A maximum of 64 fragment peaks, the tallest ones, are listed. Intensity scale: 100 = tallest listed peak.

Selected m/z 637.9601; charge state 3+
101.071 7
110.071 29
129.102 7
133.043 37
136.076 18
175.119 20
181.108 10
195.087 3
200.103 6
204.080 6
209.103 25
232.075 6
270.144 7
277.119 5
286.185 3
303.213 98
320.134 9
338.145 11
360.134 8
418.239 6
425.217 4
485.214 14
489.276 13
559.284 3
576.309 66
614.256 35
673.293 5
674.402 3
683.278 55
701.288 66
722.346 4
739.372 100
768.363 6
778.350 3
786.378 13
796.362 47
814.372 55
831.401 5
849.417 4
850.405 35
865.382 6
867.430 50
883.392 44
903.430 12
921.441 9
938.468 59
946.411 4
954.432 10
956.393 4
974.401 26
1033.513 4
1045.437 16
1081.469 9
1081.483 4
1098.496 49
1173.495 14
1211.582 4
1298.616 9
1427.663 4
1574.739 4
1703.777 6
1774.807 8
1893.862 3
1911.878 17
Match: HAEFESLC[+57.0215]AQYSADKR - secure
Precursor error: +0.2 ppm
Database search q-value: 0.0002
Neutral mass: 1910.858 Da
Order taken from the database: none
Fragment ions: y6 (739.372) | y2 (303.213) | y5 (576.309) | b6 (701.288) | y8 (938.468) | b7 (814.372) | b6-H2O (683.278) | y7 (867.430) | y9 (1098.496) | b7-H2O (796.362) | imm. C(cam) (133.043) | b5 (614.256) | y7-NH3 (850.405) | imm. H (110.071) | b8 (974.401) | b2 (209.103) | y1 (175.119) | imm. Y (136.076) | b9 (1045.437) | b10 (1173.495) | b4 (485.214) | a7 (786.378) | y4 (489.276) | b3 (338.145) | a2 (181.108) | y9-NH3 (1081.469) | y11 (1298.616) | y8-NH3 (921.441) | b3-H2O (320.134) | y15 (1774.807) | int. C[+57.0215]AQ (360.134) | imm. Q (101.071) | int. C[+57.0215]A (232.075) | y3 (418.239) | y14 (1703.777) | int. AQ (200.103) | int. C[+57.0215]A-CO (204.080) | a6 (673.293) | int. EF (277.119) | a8 (946.411) | y6-NH3 (722.346) | y7-H2O (849.417) | y7-H2O++ (425.217) | y12 (1427.663) | y10 (1211.582) | b8-H2O (956.393) | y5-NH3 (559.284) | y2-NH3 (286.185)

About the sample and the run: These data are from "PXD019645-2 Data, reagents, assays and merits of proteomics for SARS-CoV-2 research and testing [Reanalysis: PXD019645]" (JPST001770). The protease here was trypsin. The instrument was Orbitrap Fusion Lumos.